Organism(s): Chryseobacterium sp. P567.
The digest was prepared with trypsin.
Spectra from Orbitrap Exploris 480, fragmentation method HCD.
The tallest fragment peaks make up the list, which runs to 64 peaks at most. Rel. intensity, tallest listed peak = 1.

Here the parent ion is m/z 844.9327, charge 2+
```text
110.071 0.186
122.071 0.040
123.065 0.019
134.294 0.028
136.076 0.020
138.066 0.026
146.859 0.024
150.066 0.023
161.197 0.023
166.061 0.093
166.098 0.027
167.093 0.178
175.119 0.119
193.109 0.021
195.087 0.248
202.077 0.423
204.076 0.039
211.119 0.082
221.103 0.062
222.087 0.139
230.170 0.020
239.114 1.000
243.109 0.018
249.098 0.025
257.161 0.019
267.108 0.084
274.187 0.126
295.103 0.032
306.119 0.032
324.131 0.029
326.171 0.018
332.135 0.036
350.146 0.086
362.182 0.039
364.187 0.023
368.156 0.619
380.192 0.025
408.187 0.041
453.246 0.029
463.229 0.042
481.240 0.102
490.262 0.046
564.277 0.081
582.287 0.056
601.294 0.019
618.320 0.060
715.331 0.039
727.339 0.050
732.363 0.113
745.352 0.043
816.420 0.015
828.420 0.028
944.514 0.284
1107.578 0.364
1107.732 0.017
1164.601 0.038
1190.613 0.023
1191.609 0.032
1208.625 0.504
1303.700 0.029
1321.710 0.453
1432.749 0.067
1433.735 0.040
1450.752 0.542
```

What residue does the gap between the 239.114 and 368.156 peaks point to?
It works out to 129.042, which fits glutamate (E) (residue mass 129.043).

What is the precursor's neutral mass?
(m/z − 1.00728) × 2 = 1687.851 Da.

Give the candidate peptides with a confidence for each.
THELTYVLNQSEVR
How sure: firm

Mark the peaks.
110.071	imm H
136.076	imm Y
175.119	y1
211.119	a2
221.103	b2-H2O
239.114	b2
243.109	NQ internal
249.098	HE-H2O internal
257.161	y2-NH3
267.108	HE internal
274.187	y2
350.146	b3-H2O
362.182	HEL-H2O internal
364.187	TYV internal
368.156	b3
380.192	HEL internal
453.246	a4
463.229	b4-H2O
481.240	b4
490.262	y4
564.277	b5-H2O
582.287	b5
601.294	y5-NH3
618.320	y5
715.331	y6-NH3
727.339	b6-H2O
732.363	y6
745.352	b6
828.420	y7-NH3
944.514	y8
1107.578	y9
1190.613	y10-H2O
1191.609	y10-NH3
1208.625	y10
1303.700	y11-H2O
1321.710	y11
1432.749	y12-H2O
1433.735	y12-NH3
1450.752	y12

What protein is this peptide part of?
AMP-binding protein (EG352_10580, A0AAD1DV91, Chryseobacterium indologenes), residues 105 to 118; the same sequence is also encoded elsewhere (other genes: 1).